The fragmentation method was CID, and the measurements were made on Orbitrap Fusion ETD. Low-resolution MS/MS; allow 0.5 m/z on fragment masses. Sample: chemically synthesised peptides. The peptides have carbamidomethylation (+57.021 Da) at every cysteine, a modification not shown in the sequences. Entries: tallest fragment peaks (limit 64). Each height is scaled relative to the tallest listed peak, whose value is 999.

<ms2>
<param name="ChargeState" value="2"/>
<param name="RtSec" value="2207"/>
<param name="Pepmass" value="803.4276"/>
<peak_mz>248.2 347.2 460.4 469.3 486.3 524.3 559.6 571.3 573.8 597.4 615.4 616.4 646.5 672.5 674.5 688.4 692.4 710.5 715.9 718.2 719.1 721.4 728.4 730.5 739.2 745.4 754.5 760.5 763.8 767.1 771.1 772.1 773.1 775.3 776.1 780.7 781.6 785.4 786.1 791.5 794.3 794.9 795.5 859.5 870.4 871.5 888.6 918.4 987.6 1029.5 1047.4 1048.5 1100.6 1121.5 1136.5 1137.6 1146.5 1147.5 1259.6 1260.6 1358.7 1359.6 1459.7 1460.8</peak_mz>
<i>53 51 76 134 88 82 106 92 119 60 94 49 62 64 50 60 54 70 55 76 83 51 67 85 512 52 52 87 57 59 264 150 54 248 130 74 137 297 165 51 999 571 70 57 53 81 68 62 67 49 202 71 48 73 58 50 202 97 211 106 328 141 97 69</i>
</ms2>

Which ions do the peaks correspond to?
248.2 y2, 347.2 y3, 460.4 y4, 486.3 a4, 524.3 b9^2, 559.6 y5, 571.3 b5, 573.8 b10^2, 688.4 y6, 718.2 b6, 739.2 y13^2, 794.3 prec-H2O^2, 870.4 y8-H2O, 871.5 y8-NH3, 888.6 y8, 918.4 b8, 1029.5 b9-H2O, 1047.4 b9, 1048.5 b9 13C, 1146.5 b10, 1147.5 b10 13C, 1259.6 b11, 1260.6 b11 13C, 1358.7 b12, 1359.6 b12 13C, 1459.7 b13, 1460.8 b13 13C

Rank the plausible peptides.
EREVGFAEEVLVTK 98%

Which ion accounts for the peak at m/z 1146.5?
Ion b10 is the peak at m/z 1146.5: the first 10 residues (EREVGFAEEV), charge 1+.

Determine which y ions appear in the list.
y2, y3, y4, y5, y6, y8 and y13.